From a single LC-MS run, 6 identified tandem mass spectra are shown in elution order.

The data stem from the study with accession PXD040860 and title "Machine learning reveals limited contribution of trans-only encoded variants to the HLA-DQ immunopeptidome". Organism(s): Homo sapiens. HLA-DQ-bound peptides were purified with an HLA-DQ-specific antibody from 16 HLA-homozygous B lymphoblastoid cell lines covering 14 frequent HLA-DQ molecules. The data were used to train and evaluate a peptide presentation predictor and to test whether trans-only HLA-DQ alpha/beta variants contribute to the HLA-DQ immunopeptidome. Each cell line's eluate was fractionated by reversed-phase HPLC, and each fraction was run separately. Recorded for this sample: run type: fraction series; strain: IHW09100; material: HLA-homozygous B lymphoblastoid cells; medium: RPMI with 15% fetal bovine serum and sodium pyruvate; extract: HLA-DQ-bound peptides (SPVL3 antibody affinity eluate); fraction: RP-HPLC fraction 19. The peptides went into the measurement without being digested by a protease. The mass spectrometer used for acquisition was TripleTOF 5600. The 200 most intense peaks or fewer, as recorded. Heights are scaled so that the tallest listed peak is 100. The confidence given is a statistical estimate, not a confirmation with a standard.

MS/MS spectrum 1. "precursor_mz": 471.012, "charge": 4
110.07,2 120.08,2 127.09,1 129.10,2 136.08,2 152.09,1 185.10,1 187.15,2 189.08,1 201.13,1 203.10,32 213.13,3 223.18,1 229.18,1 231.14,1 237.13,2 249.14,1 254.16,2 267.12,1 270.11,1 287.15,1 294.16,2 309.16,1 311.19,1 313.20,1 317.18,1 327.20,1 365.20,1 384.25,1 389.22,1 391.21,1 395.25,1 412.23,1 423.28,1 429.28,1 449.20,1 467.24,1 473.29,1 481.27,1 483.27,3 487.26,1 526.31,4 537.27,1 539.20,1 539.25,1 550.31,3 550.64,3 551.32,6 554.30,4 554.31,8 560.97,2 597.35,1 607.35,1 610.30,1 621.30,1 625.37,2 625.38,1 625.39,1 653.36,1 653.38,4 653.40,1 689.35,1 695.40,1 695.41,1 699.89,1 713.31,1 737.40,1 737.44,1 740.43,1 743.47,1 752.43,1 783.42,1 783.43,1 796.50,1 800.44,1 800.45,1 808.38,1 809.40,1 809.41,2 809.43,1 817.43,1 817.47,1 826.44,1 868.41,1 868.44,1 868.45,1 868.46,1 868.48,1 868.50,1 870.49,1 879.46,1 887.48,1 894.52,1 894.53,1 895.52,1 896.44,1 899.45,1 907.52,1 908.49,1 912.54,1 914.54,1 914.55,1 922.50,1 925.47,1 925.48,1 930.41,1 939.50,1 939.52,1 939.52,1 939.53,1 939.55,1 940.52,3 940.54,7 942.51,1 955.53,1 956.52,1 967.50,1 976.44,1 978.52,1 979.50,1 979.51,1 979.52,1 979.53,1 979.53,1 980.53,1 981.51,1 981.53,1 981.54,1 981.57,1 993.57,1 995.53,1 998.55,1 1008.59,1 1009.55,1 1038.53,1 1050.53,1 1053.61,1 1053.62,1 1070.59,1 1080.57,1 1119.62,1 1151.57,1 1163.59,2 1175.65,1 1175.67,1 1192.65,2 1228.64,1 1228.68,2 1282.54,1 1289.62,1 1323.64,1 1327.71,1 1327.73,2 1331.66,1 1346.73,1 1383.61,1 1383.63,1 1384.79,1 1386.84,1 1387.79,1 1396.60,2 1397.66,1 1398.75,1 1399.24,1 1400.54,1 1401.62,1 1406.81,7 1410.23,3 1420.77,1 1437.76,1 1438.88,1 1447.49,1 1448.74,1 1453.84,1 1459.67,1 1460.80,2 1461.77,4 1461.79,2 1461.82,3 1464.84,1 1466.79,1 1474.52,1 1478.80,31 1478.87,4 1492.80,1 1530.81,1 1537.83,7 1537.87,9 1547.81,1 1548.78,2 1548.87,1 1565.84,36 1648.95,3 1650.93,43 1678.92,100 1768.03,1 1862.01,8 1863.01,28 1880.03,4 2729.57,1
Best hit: GPRTAAVFRPRPGDSLPS, good, 90%
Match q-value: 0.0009
Organism: Homo sapiens
Stretches of unproven order: G1-R3, R11-D14, P17-S18
Explained peaks:
y2	203.10
y9	925.48
y11	1228.64
y12	1327.71
y13	1398.75
y13 2+	699.89
b3	311.19
b4	412.23
b5	483.27
b6	554.30
b7	653.38
b7 2+	327.20
b8	800.44
b9	956.52
b10	1053.61
b14	1478.80
b15	1565.84
b15 2+	783.42
b16	1678.92
y2-H2O	185.10
b3-NH3	294.16
b9-NH3	939.52
b11-NH3	1192.65
b13-NH3	1346.73
b14-H2O	1460.80
b14-NH3	1461.77
b15-H2O	1547.81
b15-NH3	1548.78
a2	127.09
a6	526.31
a7	625.38
a15	1537.83
a16	1650.93
int. PR	254.16
int. PGD	270.11
int. AAVF	389.22
int. PRPGDS	610.30
b14-H2O isotope	1461.79
b14-H2O isotope	1461.82

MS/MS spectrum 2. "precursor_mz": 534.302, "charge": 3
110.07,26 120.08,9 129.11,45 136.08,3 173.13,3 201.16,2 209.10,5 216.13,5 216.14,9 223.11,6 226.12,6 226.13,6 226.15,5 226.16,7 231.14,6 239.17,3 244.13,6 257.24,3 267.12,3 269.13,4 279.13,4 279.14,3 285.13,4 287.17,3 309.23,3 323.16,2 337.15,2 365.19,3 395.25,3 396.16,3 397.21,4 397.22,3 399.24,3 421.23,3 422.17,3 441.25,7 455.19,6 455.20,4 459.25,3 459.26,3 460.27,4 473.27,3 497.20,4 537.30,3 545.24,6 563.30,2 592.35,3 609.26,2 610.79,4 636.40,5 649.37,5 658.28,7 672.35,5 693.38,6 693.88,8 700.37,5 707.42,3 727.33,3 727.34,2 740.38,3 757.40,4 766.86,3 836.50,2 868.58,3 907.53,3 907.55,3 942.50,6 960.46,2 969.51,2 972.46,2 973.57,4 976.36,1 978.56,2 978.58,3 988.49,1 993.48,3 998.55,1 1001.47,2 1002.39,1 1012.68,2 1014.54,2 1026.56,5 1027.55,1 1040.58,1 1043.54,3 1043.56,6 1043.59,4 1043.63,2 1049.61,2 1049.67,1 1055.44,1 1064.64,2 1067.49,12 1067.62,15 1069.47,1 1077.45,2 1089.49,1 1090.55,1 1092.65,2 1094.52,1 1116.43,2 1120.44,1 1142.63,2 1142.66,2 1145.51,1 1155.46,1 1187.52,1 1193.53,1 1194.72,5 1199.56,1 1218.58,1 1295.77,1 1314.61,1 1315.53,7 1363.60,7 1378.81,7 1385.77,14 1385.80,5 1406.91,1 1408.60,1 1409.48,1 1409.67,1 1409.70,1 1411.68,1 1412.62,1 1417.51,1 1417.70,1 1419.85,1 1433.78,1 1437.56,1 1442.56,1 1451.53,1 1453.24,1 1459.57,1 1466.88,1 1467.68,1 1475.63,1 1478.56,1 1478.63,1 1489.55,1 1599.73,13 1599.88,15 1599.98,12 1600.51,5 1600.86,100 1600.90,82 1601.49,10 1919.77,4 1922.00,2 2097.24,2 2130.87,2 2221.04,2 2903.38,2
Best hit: SKAATVTGKLVHANFG, good, 90%
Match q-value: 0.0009
Organism: Homo sapiens
Stretches of unproven order: S1-K2, A4-T5, G8-K9, L10-V11, H12-A13, F15-G16
Explained peaks:
y2	223.11
y3	337.15
y5	545.24
y7	757.40
y9	942.50
y10	1043.56
y11	1142.63
y14	1385.77
y14 2+	693.38
b2	216.13
b3	287.17
b5	459.26
y7-NH3	740.38
y10-NH3	1026.56
y11-NH3 2+	563.30
b5-H2O	441.25
precursor	1600.86
immonium F	120.08
y14 2+ isotope	693.88
y10-NH3 isotope	1027.55

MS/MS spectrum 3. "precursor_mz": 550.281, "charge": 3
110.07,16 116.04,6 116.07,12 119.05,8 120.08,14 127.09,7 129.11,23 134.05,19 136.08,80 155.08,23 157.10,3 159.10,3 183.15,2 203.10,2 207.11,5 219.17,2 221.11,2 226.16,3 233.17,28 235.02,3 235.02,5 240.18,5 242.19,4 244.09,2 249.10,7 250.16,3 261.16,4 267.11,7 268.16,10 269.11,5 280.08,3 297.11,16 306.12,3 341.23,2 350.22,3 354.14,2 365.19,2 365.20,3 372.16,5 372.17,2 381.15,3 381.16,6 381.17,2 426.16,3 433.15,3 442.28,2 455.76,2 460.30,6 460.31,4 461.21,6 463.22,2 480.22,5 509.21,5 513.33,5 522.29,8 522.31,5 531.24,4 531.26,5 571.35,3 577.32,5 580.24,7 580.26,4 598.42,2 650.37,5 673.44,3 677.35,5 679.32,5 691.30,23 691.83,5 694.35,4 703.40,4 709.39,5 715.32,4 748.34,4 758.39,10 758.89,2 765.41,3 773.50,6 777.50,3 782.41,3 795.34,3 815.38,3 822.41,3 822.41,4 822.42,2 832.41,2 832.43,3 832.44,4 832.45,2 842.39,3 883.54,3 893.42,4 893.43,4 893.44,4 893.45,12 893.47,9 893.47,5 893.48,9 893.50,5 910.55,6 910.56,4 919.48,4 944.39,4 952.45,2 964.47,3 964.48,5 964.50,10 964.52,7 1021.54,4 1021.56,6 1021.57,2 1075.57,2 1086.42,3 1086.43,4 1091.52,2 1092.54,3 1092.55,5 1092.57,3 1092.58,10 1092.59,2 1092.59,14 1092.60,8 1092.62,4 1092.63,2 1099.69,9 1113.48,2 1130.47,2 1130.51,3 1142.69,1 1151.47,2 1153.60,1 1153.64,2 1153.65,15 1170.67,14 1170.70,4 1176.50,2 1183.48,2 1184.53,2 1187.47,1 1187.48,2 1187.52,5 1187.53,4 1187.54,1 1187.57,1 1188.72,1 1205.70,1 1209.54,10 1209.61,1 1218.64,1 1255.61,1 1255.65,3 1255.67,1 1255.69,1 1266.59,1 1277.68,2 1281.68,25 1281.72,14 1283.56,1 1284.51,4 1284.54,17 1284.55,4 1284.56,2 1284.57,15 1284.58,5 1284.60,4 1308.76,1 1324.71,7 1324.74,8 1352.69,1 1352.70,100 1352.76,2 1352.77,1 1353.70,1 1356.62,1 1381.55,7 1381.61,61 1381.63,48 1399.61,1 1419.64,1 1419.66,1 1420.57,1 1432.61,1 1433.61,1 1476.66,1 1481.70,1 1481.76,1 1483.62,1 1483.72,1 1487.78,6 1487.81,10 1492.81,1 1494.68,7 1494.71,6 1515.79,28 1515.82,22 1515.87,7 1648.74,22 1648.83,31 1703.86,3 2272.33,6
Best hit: FIKATIVHQDQAYD, firm, 99%
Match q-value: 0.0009
Organism: Homo sapiens
Stretches of unproven order: F1-I2, K3-A4, T5-V7, Q9-D10
Explained peaks:
y1	134.05
y2	297.11
b2	261.16
b4	460.30
b7	773.50
b8	910.55
b8 2+	455.76
b10	1153.65
b10 2+	577.32
b11	1281.68
b12	1352.70
b13	1515.79
b13 2+	758.39
y1-H2O	116.04
y13-H2O	1483.72
b4-H2O	442.28
b8-NH3	893.50
b9-NH3	1021.56
a2	233.17
a12	1324.74
a13	1487.81
precursor	1648.83
int. IVH	350.22
int. VHQ	365.19
int. QDQ	372.16
int. HQD	381.15
int. VHQD	480.22
int. HQDQ	509.21
immonium H	110.07
immonium F	120.08
immonium Y	136.08
b13 2+ isotope	758.89
b12 isotope	1353.70

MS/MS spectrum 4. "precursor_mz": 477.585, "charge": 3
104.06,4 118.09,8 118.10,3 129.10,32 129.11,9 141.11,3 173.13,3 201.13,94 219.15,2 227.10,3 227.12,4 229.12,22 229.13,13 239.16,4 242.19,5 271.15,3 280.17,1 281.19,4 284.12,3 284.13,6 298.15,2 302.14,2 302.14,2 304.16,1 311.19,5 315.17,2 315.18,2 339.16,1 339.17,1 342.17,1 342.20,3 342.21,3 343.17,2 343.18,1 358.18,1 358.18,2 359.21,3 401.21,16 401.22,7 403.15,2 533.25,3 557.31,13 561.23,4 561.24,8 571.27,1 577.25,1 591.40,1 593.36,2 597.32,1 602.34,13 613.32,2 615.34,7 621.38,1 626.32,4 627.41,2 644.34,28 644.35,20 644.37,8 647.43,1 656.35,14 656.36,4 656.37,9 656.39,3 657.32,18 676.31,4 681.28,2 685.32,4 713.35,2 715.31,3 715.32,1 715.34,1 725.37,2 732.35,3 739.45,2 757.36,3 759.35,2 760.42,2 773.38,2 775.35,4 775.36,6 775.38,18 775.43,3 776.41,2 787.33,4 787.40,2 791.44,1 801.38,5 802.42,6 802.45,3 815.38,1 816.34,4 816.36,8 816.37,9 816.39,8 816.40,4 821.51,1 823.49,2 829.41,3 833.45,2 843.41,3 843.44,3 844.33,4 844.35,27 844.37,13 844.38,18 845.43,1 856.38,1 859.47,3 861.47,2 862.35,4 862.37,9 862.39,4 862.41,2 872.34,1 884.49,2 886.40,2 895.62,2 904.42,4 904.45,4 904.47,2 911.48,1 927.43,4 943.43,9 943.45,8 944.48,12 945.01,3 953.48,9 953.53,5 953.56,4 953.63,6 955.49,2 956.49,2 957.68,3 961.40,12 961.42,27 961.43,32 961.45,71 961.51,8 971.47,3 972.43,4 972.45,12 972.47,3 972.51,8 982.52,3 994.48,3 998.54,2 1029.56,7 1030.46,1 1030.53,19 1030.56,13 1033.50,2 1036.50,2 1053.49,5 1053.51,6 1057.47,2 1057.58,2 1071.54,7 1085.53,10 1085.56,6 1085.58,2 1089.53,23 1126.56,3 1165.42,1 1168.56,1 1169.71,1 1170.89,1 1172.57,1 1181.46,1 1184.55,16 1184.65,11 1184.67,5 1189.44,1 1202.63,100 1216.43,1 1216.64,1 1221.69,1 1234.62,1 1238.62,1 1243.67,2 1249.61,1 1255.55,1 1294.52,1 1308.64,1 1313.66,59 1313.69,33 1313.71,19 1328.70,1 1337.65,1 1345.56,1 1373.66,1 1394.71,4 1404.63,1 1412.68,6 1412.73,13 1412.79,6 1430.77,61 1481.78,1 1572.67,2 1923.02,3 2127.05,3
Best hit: DIIKGEMSRPGEV, firm, 99%
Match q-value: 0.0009
Organism: Homo sapiens
Stretches of unproven order: D1-I2, P10-E12
Explained peaks:
y4	401.21
y5	557.31
y6	644.34
y7	775.38
y8	904.42
y9	961.45
y10	1089.53
y11	1202.63
b2	229.12
b3	342.20
b6	656.36
b7	787.40
b9	1030.53
b12	1313.66
y6-H2O	626.32
y7-H2O	757.36
y8-H2O	886.40
y9-H2O	943.43
y10-H2O	1071.54
a2	201.13
int. IK	242.19
int. PGE	284.13
int. KGE	315.17
immonium M	104.06
immonium R	129.11

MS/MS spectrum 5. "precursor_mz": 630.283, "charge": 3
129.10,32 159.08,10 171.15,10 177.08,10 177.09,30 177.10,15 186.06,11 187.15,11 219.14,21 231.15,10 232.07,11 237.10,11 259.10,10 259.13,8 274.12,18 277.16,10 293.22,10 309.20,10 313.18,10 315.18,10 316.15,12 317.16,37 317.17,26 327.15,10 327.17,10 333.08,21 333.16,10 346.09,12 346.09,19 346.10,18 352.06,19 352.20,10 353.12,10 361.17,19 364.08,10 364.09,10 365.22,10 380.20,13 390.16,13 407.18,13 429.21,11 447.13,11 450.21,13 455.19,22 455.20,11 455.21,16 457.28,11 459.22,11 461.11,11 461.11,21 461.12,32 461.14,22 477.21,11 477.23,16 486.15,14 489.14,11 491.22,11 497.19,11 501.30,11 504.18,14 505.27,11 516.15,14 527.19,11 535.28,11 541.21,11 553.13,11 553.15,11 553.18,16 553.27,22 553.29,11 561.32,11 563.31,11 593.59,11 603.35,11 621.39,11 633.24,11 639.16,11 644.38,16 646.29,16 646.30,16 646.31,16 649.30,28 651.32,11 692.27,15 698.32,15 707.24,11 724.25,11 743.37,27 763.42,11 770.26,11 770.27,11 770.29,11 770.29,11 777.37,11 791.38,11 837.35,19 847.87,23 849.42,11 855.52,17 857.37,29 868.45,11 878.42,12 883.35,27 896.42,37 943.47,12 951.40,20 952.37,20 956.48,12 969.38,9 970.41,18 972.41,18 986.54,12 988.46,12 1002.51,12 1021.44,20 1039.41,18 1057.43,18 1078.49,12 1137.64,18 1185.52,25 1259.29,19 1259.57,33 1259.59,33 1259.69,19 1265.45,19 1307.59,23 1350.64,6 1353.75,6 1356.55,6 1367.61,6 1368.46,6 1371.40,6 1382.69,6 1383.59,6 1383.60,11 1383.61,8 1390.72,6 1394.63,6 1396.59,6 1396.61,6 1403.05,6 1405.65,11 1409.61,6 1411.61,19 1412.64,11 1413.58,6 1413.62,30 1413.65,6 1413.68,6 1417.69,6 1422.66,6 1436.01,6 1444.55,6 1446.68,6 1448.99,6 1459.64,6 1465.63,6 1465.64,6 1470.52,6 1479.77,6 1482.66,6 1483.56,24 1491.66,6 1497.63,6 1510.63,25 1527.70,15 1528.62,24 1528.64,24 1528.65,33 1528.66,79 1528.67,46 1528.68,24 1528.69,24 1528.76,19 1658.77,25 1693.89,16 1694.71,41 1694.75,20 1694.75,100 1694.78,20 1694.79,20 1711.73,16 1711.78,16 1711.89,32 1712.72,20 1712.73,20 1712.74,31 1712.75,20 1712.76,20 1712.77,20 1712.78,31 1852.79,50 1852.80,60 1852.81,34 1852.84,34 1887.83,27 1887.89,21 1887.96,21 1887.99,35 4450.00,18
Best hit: DDDWTHLSSKEVDPSTG, firm, 99%
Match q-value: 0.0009
Organism: Homo sapiens
Stretches of unproven order: W4-H6, E11-V12, P14-S15, T16-G17
Explained peaks:
y2	177.09
y4	361.17
y15	1658.77
b3	346.09
b6	770.27
b7	883.35
b8	970.41
b9	1057.43
b10	1185.52
b12	1413.62
b13	1528.66
b15	1712.74
y2-H2O	159.08
y10-H2O	988.46
b8-H2O	952.37
b9-H2O	1039.41
b12-NH3	1396.61
b12-H2O 2+	698.32
b13-H2O	1510.63
b15-H2O	1694.75
b15-H2O 2+	847.87

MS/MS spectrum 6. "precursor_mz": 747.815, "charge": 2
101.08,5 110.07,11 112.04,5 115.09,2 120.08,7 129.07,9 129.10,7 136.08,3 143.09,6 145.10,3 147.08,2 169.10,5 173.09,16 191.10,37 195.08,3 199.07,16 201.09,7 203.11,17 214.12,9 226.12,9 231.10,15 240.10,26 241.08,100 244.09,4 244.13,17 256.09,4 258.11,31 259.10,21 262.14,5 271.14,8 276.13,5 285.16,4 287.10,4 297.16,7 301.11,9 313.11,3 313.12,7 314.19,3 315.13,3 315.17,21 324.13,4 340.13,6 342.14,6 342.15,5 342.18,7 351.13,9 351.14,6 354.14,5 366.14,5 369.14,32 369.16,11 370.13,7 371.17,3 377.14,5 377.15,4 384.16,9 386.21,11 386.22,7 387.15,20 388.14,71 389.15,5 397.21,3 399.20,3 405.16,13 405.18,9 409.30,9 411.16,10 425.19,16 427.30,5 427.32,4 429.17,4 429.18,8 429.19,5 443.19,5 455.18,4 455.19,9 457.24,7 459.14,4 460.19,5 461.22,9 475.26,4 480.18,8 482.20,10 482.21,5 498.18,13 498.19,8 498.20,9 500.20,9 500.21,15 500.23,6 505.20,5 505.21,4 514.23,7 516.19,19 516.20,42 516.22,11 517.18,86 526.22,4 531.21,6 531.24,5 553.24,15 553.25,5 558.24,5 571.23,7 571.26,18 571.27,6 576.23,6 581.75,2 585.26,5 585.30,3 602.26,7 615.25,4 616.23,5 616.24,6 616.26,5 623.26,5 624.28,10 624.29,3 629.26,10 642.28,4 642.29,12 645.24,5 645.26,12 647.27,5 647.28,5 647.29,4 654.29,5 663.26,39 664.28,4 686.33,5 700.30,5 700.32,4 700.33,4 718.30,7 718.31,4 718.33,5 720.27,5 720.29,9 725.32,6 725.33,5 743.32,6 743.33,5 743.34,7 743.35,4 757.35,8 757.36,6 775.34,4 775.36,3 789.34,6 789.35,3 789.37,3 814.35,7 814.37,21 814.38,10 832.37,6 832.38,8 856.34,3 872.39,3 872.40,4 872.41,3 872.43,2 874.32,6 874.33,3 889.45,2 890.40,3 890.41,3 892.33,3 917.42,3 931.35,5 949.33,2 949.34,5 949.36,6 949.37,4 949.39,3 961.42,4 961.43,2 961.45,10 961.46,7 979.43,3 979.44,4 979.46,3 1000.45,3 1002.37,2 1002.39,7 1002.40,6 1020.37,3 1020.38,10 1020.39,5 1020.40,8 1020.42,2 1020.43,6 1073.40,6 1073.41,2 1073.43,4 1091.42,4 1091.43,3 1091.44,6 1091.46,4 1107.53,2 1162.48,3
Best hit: [Acetyl]-SEEQFGGDGAAAAATA, good, 90%
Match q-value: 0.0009
Organism: Homo sapiens
Stretches of unproven order: S1-E2, T15-A16
Explained peaks:
y2	191.10
y3	262.14
y6	475.26
y9	718.33
y10	775.36
y11	832.38
y12	979.46
y13	1107.53
b2	259.10
b3	388.14
b4	516.20
b5	663.26
b6	720.29
b8	892.33
b9	949.36
b10	1020.38
b11	1091.44
b12	1162.48
y2-H2O	173.09
y3-H2O	244.13
y4-H2O	315.17
y5-H2O	386.21
y6-H2O	457.24
y8-H2O	585.30
y9-H2O	700.33
y10-H2O	757.35
y11-H2O	814.37
y12-H2O	961.45
b2-H2O	241.08
b3-H2O	370.13
b4-H2O	498.18
b5-H2O	645.26
b8-H2O	874.32
b9-H2O	931.35
b10-H2O	1002.39
b11-H2O	1073.40
a2	231.10
int. AA-CO	115.09
int. GA	129.07
int. AA	143.09
int. AAA	214.12
int. EQ-H2O	240.10
int. DGA	244.09
int. EQ	258.11
int. GAAA	271.14
int. QF	276.13
int. AAAA	285.16
int. GGDG	287.10
int. GDGA	301.11
int. DGAA	315.13
int. EEQ-H2O	369.14
int. FGGD	377.15
int. EEQ	387.15
int. EQF	405.18
immonium F	120.08
b5 isotope	664.28